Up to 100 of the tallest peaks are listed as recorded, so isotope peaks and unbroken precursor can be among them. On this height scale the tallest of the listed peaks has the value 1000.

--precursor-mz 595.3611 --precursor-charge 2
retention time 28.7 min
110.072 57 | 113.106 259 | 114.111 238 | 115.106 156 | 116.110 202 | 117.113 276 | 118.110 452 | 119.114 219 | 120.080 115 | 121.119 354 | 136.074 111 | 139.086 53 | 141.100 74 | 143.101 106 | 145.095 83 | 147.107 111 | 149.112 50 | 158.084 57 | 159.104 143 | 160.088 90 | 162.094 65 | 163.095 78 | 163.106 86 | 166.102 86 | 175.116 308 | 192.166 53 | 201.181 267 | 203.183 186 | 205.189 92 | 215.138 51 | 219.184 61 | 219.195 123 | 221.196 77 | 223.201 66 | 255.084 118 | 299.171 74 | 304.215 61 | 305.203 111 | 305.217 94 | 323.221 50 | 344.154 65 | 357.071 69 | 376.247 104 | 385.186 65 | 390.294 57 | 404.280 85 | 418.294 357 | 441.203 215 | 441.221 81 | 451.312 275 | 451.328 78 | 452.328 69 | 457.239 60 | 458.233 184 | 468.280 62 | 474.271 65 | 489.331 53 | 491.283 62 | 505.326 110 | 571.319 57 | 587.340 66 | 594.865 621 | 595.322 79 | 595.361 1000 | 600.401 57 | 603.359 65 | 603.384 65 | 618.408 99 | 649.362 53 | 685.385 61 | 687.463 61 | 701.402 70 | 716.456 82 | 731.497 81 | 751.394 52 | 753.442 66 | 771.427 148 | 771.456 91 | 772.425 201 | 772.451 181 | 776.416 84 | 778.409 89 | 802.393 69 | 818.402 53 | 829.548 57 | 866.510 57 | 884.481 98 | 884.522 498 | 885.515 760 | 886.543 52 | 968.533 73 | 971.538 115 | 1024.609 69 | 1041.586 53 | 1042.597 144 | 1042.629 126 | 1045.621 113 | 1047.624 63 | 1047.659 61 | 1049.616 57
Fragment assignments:
m/z 113.106: reporter
m/z 114.111: reporter
m/z 115.106: reporter
m/z 116.110: reporter
m/z 117.113: reporter
m/z 118.110: reporter
m/z 119.114: reporter
m/z 121.119: reporter
m/z 175.116: y1
m/z 344.154: y3-NH3
m/z 390.294: a1
m/z 418.294: b1
m/z 457.239: y4-NH3
m/z 474.271: y4
m/z 489.331: b2
m/z 587.340: y5
m/z 595.361: prec^2+
m/z 603.384: b3
m/z 701.402: y6
m/z 716.456: b4
m/z 772.425: y7
m/z 829.548: b5
Peptide call: [+304.2054]-LANIIGER, confident
Modified residues: an iTRAQ 8-plex tag on the N-terminus; Chemical formula: C45[13C]7H92N15[15N]O15; Precursor mass error: -4.8 ppm; Matched intensity: 35%; Backbone bonds with an ion: 6 of 7; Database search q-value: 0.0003; Protein match: UDP-glucose 4-epimerase (TEU_03905, A0A097QSX4); Protein's organism: Thermococcus eurythermalis

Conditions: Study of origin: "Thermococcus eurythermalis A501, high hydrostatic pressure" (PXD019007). Sampled organism(s): Thermococcus eurythermalis. Conditions of this sample: strain: A501; material: cells; medium: Thermococcales rich medium; genome: CP008887-CP008888. Protein digestion was performed with trypsin. Measured on TripleTOF 5600.